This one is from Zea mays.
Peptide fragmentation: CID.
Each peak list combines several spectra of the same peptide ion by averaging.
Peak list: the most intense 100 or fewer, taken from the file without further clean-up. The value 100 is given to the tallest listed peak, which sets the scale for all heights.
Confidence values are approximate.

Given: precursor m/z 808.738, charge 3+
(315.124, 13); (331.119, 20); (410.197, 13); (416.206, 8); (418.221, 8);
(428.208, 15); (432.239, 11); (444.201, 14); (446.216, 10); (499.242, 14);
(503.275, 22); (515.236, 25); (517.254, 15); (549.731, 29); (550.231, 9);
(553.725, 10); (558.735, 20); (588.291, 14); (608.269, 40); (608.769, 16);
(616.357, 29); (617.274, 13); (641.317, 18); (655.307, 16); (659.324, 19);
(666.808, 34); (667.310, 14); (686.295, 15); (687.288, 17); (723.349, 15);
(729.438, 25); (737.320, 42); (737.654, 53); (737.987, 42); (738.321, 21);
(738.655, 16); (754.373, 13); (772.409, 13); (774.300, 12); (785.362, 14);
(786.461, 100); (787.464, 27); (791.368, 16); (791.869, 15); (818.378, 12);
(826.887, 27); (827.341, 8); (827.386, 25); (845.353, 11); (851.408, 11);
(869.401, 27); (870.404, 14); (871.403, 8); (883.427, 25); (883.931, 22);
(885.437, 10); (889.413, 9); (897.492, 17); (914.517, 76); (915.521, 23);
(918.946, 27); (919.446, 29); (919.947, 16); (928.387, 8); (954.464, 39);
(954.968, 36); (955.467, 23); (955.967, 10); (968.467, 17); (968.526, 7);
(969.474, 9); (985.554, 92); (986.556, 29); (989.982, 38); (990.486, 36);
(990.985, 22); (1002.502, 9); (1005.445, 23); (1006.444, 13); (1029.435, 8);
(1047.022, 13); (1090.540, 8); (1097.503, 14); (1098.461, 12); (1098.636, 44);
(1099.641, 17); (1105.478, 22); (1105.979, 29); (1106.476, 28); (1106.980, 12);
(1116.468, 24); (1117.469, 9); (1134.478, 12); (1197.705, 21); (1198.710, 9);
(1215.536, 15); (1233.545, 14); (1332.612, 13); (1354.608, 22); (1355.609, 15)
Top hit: SSASLAAAIANIGAEEVDVDDLHR 99%
Theoretical neutral mass: 2423.1928 Da | Matched intensity: 34% | Stretches of unproven order: S1-L5, N11-I12, G13-E15, D20-R24
Fragment ions: b(4)-H2O 315.124 | a(5) 418.221 | b(5)-H2O 428.208 | b(5) 446.216 | b(6)-H2O 499.242 | b(6) 517.254 | b(7) 588.291 | b(8)-H2O 641.317 | y(5) 655.307 | b(8) 659.324 | y(6) 754.373 | b(9) 772.409 | y(14)^2 791.368 | y(14)^2 iso1 791.869 | y(15)-NH3^2 818.378 | y(15)^2 826.887 | y(15)^2 iso1 827.386 | y(7) 869.401 | y(7) iso1 870.404 | y(7) iso2 871.403 | y(16)^2 883.427 | y(16)^2 iso1 883.931 | y(17)^2 918.946 | y(17)^2 iso1 919.446 | y(17)^2 iso2 919.947 | y(18)^2 954.464 | y(18)^2 iso1 954.968 | y(18)^2 iso2 955.467 | y(18)^2 iso3 955.967 | y(8) 968.467 | y(8) iso1 969.474 | y(19)^2 989.982 | y(19)^2 iso1 990.486 | y(19)^2 iso2 990.985 | y(9) 1097.503 | y(12) 1354.608 | y(12) iso1 1355.609